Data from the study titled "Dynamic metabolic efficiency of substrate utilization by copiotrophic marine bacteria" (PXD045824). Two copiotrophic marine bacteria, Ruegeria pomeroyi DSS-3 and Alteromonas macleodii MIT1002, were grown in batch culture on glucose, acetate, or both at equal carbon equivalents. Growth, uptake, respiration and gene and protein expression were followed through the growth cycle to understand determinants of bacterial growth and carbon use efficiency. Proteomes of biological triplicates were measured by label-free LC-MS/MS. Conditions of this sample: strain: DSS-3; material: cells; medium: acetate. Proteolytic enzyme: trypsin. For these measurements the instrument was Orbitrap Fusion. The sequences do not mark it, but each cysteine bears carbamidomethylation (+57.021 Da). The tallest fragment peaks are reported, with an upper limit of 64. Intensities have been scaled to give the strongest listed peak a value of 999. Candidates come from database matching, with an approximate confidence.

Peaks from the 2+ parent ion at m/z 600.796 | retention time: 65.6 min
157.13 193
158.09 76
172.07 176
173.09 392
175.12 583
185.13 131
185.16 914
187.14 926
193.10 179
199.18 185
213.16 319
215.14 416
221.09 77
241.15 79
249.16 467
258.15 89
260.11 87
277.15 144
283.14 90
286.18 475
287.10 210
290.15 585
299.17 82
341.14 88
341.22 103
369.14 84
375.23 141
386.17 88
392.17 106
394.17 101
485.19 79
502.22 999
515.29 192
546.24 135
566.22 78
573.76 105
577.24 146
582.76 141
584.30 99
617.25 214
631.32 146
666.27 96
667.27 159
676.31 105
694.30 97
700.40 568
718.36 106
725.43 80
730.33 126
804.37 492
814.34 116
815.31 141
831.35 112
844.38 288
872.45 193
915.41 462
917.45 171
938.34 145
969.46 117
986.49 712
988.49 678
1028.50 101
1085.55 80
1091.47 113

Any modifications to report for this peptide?
No.

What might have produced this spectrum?
TAIANLDPDDR
Posterior probability: 99%

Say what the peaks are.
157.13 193 ?
158.09 76 y1-17
172.07 176 ?
173.09 392 b2
175.12 583 y1
185.13 131 ?
185.16 914 ?
187.14 926 ?
193.10 179 ?
199.18 185 ?
213.16 319 ?
215.14 416 ?
221.09 77 ?
241.15 79 ?
249.16 467 ?
258.15 89 ?
260.11 87 ?
277.15 144 ?
283.14 90 ?
286.18 475 b3
287.10 210 ?
290.15 585 y2
299.17 82 int. IAN
341.14 88 ?
341.22 103 ?
369.14 84 ?
375.23 141 ?
386.17 88 ?
392.17 106 ?
394.17 101 ?
485.19 79 ?
502.22 999 y4
515.29 192 ?
546.24 135 ?
566.22 78 ?
573.76 105 ?
577.24 146 ?
582.76 141 ?
584.30 99 ?
617.25 214 y5
631.32 146 ?
666.27 96 ?
667.27 159 ?
676.31 105 ?
694.30 97 ?
700.40 568 ?
718.36 106 ?
725.43 80 ?
730.33 126 y6
804.37 492 ?
814.34 116 ?
815.31 141 ?
831.35 112 ?
844.38 288 y7
872.45 193 ?
915.41 462 y8
917.45 171 ?
938.34 145 ?
969.46 117 ?
986.49 712 ?
988.49 678 ?
1028.50 101 y9
1085.55 80 ?
1091.47 113 ?

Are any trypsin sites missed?
Zero.

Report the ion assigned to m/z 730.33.
For m/z 730.33, the assignment is y6: the last 6 residues (LDPDDR), charge 1+.